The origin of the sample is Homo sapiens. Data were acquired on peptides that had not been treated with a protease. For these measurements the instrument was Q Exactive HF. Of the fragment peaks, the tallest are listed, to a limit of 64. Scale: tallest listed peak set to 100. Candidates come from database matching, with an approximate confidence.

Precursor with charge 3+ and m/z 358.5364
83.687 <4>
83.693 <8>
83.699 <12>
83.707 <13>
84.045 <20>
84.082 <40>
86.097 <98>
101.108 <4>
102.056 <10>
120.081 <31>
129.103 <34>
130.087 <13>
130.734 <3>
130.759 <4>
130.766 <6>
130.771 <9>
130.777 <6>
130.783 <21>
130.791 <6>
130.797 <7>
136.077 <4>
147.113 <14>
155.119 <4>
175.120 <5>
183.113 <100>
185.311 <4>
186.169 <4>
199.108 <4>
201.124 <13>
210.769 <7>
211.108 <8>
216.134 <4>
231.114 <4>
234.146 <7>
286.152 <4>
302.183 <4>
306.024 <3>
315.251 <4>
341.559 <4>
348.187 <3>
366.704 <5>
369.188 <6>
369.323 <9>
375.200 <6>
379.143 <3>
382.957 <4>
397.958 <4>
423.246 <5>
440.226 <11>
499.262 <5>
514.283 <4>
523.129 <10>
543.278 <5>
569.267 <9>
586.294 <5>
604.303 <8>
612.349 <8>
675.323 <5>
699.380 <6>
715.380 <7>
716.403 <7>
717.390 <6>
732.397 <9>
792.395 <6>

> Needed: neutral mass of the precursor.
It comes to 1072.587 Da, via (m/z − 1.00728) × 3.

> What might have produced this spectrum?
EVLERVNSK
P(correct): 0.99

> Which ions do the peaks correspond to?
84.045: immonium E-H2O, 84.082: immonium K-NH3, 86.097: immonium L/I, 101.108: immonium K, 102.056: a(1), 129.103: y(1)-H2O, 130.087: y(1)-NH3, 147.113: y(1), 201.124: a(2), 211.108: b(2)-H2O, 216.134: y(2)-H2O, 234.146: y(2), 302.183: y(5)^2+, 348.187: y(3), 366.704: y(6)^2+, 423.246: y(7)^2+, 499.262: int. ERVN, 715.380: y(6)-NH3, 732.397: y(6)

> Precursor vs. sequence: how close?
That is an error of -0.3 ppm, since the calculated m/z is 358.5365.

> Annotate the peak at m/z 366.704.
At m/z 366.704 the ion is y(6)^2+, which denotes the last 6 residues (ERVNSK), charge 2+.